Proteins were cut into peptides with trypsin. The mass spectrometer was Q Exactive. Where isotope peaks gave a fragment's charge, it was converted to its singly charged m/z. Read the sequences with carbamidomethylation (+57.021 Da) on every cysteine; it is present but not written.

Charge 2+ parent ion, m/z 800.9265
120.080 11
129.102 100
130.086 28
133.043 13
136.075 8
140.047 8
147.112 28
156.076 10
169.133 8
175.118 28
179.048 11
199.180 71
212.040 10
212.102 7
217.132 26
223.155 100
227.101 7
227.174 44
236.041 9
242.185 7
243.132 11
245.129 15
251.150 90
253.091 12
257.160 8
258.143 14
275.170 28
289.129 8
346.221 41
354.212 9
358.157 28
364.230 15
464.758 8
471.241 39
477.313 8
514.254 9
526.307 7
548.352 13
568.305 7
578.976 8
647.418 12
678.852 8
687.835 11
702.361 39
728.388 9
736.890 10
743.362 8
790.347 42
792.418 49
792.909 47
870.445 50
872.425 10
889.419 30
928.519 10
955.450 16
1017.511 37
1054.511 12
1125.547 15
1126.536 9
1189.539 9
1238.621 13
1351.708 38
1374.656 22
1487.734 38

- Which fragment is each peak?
  - y1, 147.112
- y2, 275.170
- y6, 790.347
- y7, 889.419
- y8, 1017.511
- y11, 1374.656
- y11^2+, 687.835
- y12, 1487.734
- b2, 227.174
- b4, 471.241
- y1-H2O, 129.102
- y1-NH3, 130.086
- y2-H2O, 257.160
- y2-NH3, 258.143
- a2, 199.180
- int LED, 358.157

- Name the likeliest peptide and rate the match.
  ILEDLKVEQEEQK (prob. 99%)

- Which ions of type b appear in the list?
  b2 and b4.